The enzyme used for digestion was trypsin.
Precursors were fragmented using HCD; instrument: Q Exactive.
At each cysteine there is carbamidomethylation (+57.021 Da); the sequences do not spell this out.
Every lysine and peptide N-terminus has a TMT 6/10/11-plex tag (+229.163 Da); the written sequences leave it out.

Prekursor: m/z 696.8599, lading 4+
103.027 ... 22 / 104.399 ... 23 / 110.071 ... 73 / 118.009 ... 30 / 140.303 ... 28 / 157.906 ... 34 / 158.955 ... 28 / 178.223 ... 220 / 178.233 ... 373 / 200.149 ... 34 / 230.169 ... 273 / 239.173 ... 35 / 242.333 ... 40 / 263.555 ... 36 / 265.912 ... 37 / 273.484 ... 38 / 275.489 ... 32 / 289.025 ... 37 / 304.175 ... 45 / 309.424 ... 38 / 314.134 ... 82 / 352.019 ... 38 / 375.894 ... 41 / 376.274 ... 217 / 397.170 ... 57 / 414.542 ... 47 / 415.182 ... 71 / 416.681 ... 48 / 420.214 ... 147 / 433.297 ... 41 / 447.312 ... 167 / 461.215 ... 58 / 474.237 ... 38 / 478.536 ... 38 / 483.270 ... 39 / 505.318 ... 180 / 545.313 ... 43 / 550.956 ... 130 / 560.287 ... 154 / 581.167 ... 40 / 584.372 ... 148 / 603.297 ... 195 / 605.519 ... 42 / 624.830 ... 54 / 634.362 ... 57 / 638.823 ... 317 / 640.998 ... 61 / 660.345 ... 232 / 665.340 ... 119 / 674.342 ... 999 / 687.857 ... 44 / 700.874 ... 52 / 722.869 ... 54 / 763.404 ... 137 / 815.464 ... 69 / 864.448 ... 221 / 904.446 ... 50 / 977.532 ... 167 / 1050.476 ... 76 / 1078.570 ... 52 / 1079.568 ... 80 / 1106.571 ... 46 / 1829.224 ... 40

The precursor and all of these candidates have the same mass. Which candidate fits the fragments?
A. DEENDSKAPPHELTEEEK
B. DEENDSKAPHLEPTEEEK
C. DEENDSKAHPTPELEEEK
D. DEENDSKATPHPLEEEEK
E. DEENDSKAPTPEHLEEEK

Which one? A, DEENDSKAPPHELTEEEK.

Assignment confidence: 0.99
Explained peaks: 674.342 = b8²⁺, 638.823 = b7²⁺, 230.169 = tag ion, 864.448 = y5, 376.274 = y1, 603.297 = b12³⁺, 505.318 = y2, 977.532 = y6, 560.287 = b11³⁺, 763.404 = y4, 665.340 = b8-H2O²⁺, 110.071 = imm. H, 640.998 = b13³⁺, 461.215 = PPHE internal, 634.362 = y3, 722.869 = b9²⁺, 904.446 = b12²⁺, 1106.571 = y7, 474.237 = b2